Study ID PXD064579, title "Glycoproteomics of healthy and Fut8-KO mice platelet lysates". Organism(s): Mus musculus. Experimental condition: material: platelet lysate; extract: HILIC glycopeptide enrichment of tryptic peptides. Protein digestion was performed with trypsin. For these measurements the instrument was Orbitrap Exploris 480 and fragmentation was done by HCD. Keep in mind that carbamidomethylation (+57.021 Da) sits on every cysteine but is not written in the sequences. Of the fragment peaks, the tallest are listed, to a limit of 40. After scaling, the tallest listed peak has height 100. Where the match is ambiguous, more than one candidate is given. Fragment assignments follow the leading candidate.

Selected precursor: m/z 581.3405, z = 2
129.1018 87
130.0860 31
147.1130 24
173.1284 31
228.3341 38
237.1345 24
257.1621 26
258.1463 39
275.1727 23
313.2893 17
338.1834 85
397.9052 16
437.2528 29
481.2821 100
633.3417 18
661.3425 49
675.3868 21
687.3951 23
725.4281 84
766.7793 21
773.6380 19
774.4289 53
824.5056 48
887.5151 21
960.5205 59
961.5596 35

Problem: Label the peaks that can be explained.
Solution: y1 = 147.11, y2 = 275.17, y6 = 725.43, y7 = 824.51, y8 = 961.56, y8^2 = 481.28, b3 = 338.18, b4 = 437.25, b6 = 661.34, b7 = 774.43, b8 = 887.52, y1-H2O = 129.10, y1-NH3 = 130.09, y2-H2O = 257.16, y2-NH3 = 258.15, a2 = 173.13, int. HV = 237.13

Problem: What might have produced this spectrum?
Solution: SLHVSHILQK - firm, 99%